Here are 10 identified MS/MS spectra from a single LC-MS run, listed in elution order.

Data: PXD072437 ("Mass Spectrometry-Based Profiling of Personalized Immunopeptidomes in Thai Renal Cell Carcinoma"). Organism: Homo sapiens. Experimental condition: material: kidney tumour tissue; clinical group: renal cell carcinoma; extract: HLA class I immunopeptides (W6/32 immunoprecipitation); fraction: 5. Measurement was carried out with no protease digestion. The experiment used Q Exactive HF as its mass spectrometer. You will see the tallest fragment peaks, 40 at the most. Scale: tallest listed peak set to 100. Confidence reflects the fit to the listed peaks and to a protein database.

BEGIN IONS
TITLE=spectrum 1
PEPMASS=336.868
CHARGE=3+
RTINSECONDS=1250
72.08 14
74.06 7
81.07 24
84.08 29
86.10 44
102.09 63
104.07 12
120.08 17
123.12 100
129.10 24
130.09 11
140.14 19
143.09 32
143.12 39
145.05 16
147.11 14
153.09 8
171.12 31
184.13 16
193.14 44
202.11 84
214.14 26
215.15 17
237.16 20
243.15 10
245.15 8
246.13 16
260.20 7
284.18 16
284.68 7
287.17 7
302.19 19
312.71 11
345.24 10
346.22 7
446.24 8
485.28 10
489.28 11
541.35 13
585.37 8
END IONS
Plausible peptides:
- GLM[Oxidation]GKFVLK (prob. 90%)
Identified fragments:
m/z 86.10: L/I immonium
m/z 143.12: a2
m/z 84.08: K-NH3 immonium
m/z 129.10: y1-H2O
m/z 120.08: F immonium
m/z 72.08: V immonium
m/z 147.11: y1
m/z 130.09: y1-NH3
m/z 245.15: y4-NH3 2+
m/z 74.06: y1 2+
m/z 346.22: y6 2+
m/z 260.20: y2

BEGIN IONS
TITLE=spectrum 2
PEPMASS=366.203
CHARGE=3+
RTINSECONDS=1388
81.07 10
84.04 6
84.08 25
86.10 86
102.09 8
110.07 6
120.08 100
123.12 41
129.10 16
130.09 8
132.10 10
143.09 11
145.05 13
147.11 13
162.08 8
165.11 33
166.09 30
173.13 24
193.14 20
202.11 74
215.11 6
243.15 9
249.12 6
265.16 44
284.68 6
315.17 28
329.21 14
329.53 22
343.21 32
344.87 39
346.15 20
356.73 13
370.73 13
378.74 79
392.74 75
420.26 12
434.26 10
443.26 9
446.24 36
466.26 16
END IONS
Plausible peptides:
- RTRGLTVM[Oxidation]F (prob. 90%)
Identified fragments:
m/z 120.08: F immonium
m/z 86.10: L/I immonium
m/z 392.74: b7 2+
m/z 344.87: precursor-CH4SO 3+
m/z 343.21: b6 2+
m/z 166.09: y1
m/z 466.26: b8 2+
m/z 249.12: y2-CH4SO

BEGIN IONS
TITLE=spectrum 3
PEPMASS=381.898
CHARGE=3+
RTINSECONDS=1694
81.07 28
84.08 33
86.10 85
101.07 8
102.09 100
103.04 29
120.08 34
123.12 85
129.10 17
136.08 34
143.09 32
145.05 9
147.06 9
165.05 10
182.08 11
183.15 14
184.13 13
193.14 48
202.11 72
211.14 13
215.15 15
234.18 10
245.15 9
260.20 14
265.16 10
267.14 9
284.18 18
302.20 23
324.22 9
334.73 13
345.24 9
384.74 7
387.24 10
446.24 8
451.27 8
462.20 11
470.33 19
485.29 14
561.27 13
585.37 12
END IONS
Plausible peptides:
- KAM[Oxidation]DVLPILK (prob. 90%)
Identified fragments:
m/z 86.10: L/I immonium
m/z 84.08: K-NH3 immonium
m/z 470.33: y4
m/z 129.10: y1-H2O
m/z 260.20: y2
m/z 561.27: b5
m/z 462.20: b4

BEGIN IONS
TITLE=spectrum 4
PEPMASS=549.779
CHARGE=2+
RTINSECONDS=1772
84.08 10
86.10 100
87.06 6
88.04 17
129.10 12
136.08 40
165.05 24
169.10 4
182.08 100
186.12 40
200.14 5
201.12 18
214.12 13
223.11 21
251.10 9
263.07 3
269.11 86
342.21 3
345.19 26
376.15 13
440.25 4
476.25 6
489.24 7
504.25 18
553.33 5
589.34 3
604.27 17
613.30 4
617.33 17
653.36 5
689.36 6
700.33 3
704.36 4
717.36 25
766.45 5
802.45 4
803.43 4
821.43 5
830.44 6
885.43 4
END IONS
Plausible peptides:
- NVKM[Oxidation]DILSY (prob. 99%)
Identified fragments:
m/z 182.08: y1
m/z 86.10: L/I immonium
m/z 269.11: y2
m/z 186.12: a2
m/z 136.08: Y immonium
m/z 717.36: b6
m/z 201.12: int LS
m/z 504.25: int KM[Oxidation]DI
m/z 88.04: D immonium
m/z 604.27: b5
m/z 214.12: b2
m/z 376.15: int M[Oxidation]DI
m/z 84.08: K-NH3 immonium
m/z 251.10: y2-H2O
m/z 489.24: b4
m/z 87.06: a1
m/z 830.44: b7
m/z 689.36: a6
m/z 653.36: b6-CH4SO
m/z 766.45: b7-CH4SO
m/z 821.43: y7-CH4SO
m/z 802.45: a7
m/z 885.43: y7
m/z 342.21: b3
m/z 700.33: b6-NH3
m/z 263.07: int M[Oxidation]D

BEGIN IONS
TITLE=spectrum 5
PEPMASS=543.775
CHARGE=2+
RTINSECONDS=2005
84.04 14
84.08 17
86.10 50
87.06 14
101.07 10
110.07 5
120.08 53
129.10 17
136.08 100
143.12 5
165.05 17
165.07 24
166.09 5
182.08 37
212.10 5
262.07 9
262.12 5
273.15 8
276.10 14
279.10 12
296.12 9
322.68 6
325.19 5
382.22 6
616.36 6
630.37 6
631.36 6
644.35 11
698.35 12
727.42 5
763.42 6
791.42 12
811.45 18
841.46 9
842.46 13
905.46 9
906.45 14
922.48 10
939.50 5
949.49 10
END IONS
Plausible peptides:
- M[Oxidation]QIRVFNY (prob. 99%)
Identified fragments:
m/z 136.08: Y immonium
m/z 120.08: F immonium
m/z 86.10: L/I immonium
m/z 182.08: y1
m/z 811.45: y6
m/z 87.06: N immonium
m/z 84.04: Q-NH3 immonium
m/z 276.10: b2
m/z 279.10: y2-NH3
m/z 791.42: b6
m/z 698.35: y5
m/z 644.35: b5
m/z 922.48: y7-NH3
m/z 101.07: Q immonium
m/z 905.46: b7
m/z 841.46: b7-CH4SO
m/z 296.12: y2
m/z 273.15: b4 2+
m/z 322.68: b5 2+
m/z 763.42: a6
m/z 616.36: a5
m/z 212.10: b2-CH4SO
m/z 262.12: int FN
m/z 325.19: b3-CH4SO
m/z 727.42: b6-CH4SO
m/z 939.50: y7

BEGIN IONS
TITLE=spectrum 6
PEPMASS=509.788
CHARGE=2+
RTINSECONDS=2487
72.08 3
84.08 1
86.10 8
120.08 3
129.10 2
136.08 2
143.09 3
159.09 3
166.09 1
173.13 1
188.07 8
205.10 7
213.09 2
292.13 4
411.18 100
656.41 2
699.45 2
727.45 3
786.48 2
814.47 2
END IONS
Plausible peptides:
- SSRLLVASW (prob. 90%)
Identified fragments:
m/z 86.10: L/I immonium
m/z 205.10: y1
m/z 292.13: y2
m/z 727.45: b7
m/z 72.08: V immonium
m/z 159.09: W immonium
m/z 656.41: b6
m/z 814.47: b8
m/z 786.48: a8
m/z 699.45: a7

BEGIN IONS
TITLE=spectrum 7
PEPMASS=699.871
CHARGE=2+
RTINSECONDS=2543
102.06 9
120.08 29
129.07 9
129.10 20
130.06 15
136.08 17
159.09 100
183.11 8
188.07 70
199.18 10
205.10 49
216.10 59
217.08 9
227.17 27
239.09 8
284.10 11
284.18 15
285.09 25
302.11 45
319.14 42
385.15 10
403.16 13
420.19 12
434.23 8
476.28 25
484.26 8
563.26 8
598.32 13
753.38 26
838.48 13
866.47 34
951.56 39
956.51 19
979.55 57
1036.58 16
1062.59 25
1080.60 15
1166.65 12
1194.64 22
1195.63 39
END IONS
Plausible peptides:
- [Gln->pyro-Glu]-QVKREELITNW (prob. 99%)
Identified fragments:
m/z 159.09: W immonium
m/z 216.10: int TN
m/z 979.55: b8
m/z 205.10: y1
m/z 302.11: y2-NH3
m/z 319.14: y2
m/z 951.56: a8
m/z 866.47: b7
m/z 227.17: int LI
m/z 753.38: b6
m/z 1062.59: b9-H2O
m/z 1194.64: b10
m/z 1080.60: b9
m/z 403.16: y3-NH3
m/z 838.48: a7
m/z 1166.65: a10
m/z 420.19: y3
m/z 199.18: int LI-CO
m/z 102.06: E immonium
m/z 183.11: a2

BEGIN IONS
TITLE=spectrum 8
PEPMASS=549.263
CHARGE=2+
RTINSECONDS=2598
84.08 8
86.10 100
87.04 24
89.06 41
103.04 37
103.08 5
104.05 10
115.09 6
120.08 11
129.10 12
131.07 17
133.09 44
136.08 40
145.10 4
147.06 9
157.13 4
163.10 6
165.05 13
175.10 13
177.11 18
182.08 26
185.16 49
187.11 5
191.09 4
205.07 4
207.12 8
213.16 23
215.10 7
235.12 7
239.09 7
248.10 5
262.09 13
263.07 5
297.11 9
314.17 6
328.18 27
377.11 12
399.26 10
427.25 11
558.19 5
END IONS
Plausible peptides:
- IVDVINM[Oxidation]DY (prob. 99%)
Identified fragments:
m/z 86.10: L/I immonium
m/z 185.16: a2
m/z 136.08: Y immonium
m/z 328.18: b3
m/z 182.08: y1
m/z 213.16: b2
m/z 262.09: int NM[Oxidation]
m/z 377.11: int NM[Oxidation]D
m/z 427.25: b4
m/z 104.05: M immonium
m/z 399.26: a4
m/z 297.11: y2
m/z 215.10: int VD
m/z 314.17: int VDV
m/z 187.11: int VD-CO
m/z 263.07: int M[Oxidation]D

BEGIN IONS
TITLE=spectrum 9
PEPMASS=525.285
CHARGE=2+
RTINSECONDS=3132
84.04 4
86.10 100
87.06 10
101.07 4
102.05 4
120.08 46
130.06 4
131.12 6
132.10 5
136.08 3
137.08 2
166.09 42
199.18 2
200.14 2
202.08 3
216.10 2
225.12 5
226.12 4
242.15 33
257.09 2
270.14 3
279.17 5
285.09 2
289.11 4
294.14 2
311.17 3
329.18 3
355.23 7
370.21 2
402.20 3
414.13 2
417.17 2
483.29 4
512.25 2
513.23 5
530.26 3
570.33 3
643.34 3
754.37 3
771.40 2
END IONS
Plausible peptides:
- LQIQSSNLF (prob. 99%)
Identified fragments:
m/z 86.10: L/I immonium
m/z 120.08: F immonium
m/z 166.09: y1
m/z 242.15: b2
m/z 87.06: N immonium
m/z 355.23: b3
m/z 279.17: y2
m/z 225.12: b2-NH3
m/z 483.29: b4
m/z 101.07: Q immonium
m/z 289.11: int SSN
m/z 84.04: Q-NH3 immonium
m/z 202.08: int SN
m/z 754.37: b7-NH3
m/z 311.17: int IQS-H2O
m/z 329.18: int IQS
m/z 570.33: b5
m/z 402.20: int SSNL
m/z 771.40: b7
m/z 417.17: int QSSN
m/z 216.10: int QS
m/z 370.21: int QIQ

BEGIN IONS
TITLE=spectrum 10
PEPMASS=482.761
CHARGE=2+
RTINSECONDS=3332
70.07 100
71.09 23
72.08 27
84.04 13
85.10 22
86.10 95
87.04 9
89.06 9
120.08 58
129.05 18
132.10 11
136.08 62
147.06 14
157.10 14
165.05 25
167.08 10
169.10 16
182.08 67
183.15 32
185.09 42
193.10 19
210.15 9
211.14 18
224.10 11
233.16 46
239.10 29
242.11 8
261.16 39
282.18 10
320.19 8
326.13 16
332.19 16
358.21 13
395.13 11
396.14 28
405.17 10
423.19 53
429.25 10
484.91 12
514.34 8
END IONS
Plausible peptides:
- FLAPIPSGY (prob. 99%)
Identified fragments:
m/z 70.07: P immonium
m/z 86.10: L/I immonium
m/z 182.08: y1
m/z 136.08: Y immonium
m/z 120.08: F immonium
m/z 423.19: y4
m/z 233.16: a2
m/z 185.09: int PS
m/z 261.16: b2
m/z 183.15: int PI-CO
m/z 239.10: y2
m/z 211.14: int PI
m/z 326.13: y3
m/z 332.19: b3
m/z 169.10: int AP
m/z 157.10: int PS-CO
m/z 224.10: int PSG-H2O
m/z 167.08: int PS-H2O
m/z 282.18: int LAP
m/z 405.17: y4-H2O
m/z 429.25: b4
m/z 242.11: int PSG